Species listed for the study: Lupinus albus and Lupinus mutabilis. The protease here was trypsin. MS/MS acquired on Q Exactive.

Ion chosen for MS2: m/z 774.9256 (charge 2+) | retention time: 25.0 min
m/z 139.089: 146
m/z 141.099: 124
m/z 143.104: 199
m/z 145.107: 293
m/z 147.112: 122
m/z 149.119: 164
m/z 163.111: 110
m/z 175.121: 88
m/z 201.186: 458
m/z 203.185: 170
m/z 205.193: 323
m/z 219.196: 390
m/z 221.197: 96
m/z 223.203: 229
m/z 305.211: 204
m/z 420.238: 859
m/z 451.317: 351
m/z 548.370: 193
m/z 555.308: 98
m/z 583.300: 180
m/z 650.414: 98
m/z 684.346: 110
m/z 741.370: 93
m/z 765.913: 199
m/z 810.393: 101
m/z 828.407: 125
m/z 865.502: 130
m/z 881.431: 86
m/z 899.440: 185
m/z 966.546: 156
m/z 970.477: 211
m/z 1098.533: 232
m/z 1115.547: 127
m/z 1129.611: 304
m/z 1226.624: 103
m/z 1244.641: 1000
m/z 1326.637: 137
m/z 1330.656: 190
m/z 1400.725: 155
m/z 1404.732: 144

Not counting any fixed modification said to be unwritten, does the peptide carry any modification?
Yep: an iTRAQ 8-plex tag on the N-terminus and an iTRAQ 8-plex tag on K9.

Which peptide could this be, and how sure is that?
[+304.2054]-DYTGSAAQK[+304.2054], secure

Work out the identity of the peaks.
[(305.211, "intact tag"), (420.238, "b1"), (451.317, "y1"), (555.308, "a2"), (583.300, "b2"), (650.414, "y3"), (684.346, "b3"), (741.370, "b4"), (765.913, "precursor-H2O^2"), (810.393, "b5-H2O"), (828.407, "b5"), (865.502, "y6"), (881.431, "b6-H2O"), (899.440, "b6"), (966.546, "y7"), (970.477, "b7"), (1098.533, "b8"), (1129.611, "y8")]

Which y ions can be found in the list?
y1, y3, y6, y7 and y8.

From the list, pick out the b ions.
b1, b2, b3, b4, b5, b6, b7 and b8.